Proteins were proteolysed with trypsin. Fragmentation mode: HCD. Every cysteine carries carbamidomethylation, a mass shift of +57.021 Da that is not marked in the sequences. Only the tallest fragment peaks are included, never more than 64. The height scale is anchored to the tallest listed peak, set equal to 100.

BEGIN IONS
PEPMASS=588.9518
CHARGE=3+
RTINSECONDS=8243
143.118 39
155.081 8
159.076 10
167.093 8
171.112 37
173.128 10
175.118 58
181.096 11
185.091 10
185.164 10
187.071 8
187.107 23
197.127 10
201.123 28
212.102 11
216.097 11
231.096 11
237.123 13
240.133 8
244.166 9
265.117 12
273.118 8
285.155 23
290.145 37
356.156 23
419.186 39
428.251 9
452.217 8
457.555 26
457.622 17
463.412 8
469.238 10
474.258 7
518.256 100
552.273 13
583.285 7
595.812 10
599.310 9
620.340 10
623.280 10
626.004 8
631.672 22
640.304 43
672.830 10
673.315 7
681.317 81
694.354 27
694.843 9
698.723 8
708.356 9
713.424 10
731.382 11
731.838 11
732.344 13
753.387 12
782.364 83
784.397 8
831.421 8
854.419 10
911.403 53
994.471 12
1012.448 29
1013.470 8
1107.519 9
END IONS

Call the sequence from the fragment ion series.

Precursor (3+) at m/z 588.9518: neutral mass 1763.834 Da.

In the y series, reading runs from the C-terminus and begins at water plus a proton (19.018):
y1 175.118: +156.100 = R
y2 290.145: +115.027 = D
y3 419.186: +129.041 = perhaps E
y4 518.256: +99.070 = V
y5 681.317: +163.061 = Y
y6 782.364: +101.047 = T
y7 911.403: +129.039 = E
y8 1012.448: +101.045 = T
Final y -> MH+: 752.39 = residues left unassigned

Series: b; read from: N-terminus; start: a proton (1.007):
b2 171.112: +170.105 = tentatively A + V, or G + L/I, order unknown
b3 285.155: +114.043 = N
b5 469.238: +184.083 = tentatively P + S, order unknown
b7 640.304: +171.066 = tentatively G + N, order unknown
b8 753.387: +113.083 = L/I

The steps fix {170.105}N{184.083}{171.066}LTETYV{129.041}DR, where a mass stands for residues that they leave open. I and L are not distinguished.

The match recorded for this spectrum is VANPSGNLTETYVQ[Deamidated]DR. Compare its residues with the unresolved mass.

The gap of 170.105 is VA, calculated 170.106.
The gap of 184.083 is PS, calculated 184.085.
The gap of 171.066 is GN, calculated 171.064.
The gap of 129.041 is Q[Deamidated], calculated 129.043.
The peptide's calculated mass is 1763.833 Da.

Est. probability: 99%
Labelled peaks:
143.118,a2
171.112,b2
175.118,y1
185.091,int PS
212.102,int NP
231.096,int TE
237.123,int TY-28
265.117,int TY
273.118,y2-17
285.155,b3
290.145,y2
356.156,int NPSG
419.186,y3
452.217,b5-17
469.238,b5
518.256,y4
623.280,b7-17
640.304,b7
681.317,y5
731.838,y13-18^2+
732.344,y13-17^2+
753.387,b8
782.364,y6
911.403,y7
1012.448,y8
1107.519,y9-18